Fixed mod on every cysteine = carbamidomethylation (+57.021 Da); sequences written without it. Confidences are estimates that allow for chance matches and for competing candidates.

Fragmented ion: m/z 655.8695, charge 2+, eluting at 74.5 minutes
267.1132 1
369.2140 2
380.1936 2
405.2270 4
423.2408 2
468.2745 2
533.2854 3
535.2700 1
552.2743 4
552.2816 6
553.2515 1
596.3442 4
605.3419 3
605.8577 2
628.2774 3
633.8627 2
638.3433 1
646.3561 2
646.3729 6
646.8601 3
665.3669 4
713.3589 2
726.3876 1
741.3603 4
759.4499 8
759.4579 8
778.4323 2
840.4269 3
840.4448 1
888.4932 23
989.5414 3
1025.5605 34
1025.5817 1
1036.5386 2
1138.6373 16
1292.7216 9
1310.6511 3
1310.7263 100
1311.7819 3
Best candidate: TALHELLQMVR, firm
Modified residues: none
Molecular formula: C57H99N17O16S
Explained intensity: 77%
Cleavages seen: 8 of 10
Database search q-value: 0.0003
Protein match: Terminase small subunit (A0A6M4B776)
Residues the ladder does not order: M9-R11
Peak labels:
m/z 380.1936: int(LHE)
m/z 405.2270: y3
m/z 423.2408: b4
m/z 533.2854: y4
m/z 552.2743: b5
m/z 596.3442: y10-H2O(2+)
m/z 605.3419: y10(2+)
m/z 646.3729: y5
m/z 646.8601: precursor-H2O(2+)
m/z 665.3669: b6
m/z 759.4579: y6
m/z 778.4323: b7
m/z 888.4932: y7
m/z 1025.5605: y8
m/z 1138.6373: y9
m/z 1310.7263: precursor

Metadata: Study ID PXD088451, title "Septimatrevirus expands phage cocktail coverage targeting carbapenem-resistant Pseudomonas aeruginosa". Digestion of the proteins employed trypsin. Instrument: timsTOF HT.